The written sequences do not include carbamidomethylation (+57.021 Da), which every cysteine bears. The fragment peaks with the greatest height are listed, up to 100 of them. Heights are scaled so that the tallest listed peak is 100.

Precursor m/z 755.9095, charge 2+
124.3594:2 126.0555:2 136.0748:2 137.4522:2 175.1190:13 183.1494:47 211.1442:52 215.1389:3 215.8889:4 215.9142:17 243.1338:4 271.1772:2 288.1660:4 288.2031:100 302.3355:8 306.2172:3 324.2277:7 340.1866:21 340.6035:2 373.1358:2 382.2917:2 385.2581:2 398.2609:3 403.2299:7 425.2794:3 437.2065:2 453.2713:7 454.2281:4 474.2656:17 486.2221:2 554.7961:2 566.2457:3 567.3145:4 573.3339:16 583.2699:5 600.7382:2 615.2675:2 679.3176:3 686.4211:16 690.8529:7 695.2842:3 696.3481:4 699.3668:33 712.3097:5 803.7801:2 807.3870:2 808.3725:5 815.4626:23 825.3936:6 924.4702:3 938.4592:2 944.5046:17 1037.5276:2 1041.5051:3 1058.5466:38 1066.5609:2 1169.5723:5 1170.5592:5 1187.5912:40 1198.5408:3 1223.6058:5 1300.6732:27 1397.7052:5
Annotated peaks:
y1 +R: 175.1190
y2 +L: 288.2031
y3 +D: 403.2299
y4 +A: 474.2656
y5 +V: 573.3339
y6 +L: 686.4211
y7 +E: 815.4626
y8 +E: 944.5046
y9 +N: 1058.5466
y10 +E: 1187.5912
y11 +L: 1300.6732
y12²⁺ +P: 699.3668
b2 +LP: 211.1442
b3 +L: 324.2277
b4 +E: 453.2713
b5 +N: 567.3145
b7 +EE: 825.3936
b11: 1223.6058
y2-NH3: 271.1772
y10-H2O: 1169.5723
y10-NH3: 1170.5592
y12-NH3²⁺: 690.8529
b3-H2O: 306.2172
b7-H2O: 807.3870
b7-NH3: 808.3725
a2: 183.1494
int LE-CO: 215.1389
int LE: 243.1338
int PLE: 340.1866
int ENE: 373.1358
int PLEN: 454.2281
int LENE: 486.2221
int PLENE: 583.2699
int PLENEE: 712.3097
Matches: {"LPLENEELVADLR": "99%"}
PTMs: none
Mass error: +0.4 ppm
Share of listed intensity explained: 86%
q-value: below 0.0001
Precursor neutral mass: 1509.804 Da

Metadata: Taxonomy: Giardia duodenalis assemblage B. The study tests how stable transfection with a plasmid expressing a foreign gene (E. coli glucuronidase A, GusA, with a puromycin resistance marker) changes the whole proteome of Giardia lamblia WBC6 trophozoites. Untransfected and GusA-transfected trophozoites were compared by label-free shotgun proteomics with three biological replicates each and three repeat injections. Conditions of this sample: strain: WBC6; material: trophozoites; genotype: wild type (untransfected); medium: modified TYI-S-33. Digest: trypsin. Note that the data were acquired on Q Exactive HF with HCD fragmentation.